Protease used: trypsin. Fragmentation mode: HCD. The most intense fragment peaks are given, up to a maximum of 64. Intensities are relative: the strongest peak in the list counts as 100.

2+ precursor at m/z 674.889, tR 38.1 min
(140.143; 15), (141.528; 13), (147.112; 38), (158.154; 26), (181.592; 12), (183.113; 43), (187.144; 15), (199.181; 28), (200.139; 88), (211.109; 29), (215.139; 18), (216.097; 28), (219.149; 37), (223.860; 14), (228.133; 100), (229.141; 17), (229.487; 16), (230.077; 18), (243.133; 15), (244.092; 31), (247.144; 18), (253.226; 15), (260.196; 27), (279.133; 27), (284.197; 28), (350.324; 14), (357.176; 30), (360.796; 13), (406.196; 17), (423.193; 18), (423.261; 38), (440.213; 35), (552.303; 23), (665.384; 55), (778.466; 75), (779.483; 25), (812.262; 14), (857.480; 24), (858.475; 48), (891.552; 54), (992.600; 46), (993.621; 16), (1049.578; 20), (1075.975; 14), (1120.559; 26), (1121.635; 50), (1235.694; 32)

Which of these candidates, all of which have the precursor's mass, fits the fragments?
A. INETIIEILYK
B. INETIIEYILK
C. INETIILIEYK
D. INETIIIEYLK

The peptide is INETIIIEYLK (D).

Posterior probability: 99%
Marked peaks:
147.112 → y1
260.196 → y2
423.261 → y3
552.303 → y4
665.384 → y5
778.466 → y6
891.552 → y7
992.600 → y8
1121.635 → y9
1235.694 → y10
228.133 → b2
357.176 → b3
211.109 → b2-NH3
440.213 → b4-H2O
200.139 → a2
187.144 → int TI-CO
215.139 → int TI
216.097 → int NE-CO
243.133 → int IE
244.092 → int NE
406.196 → int IEY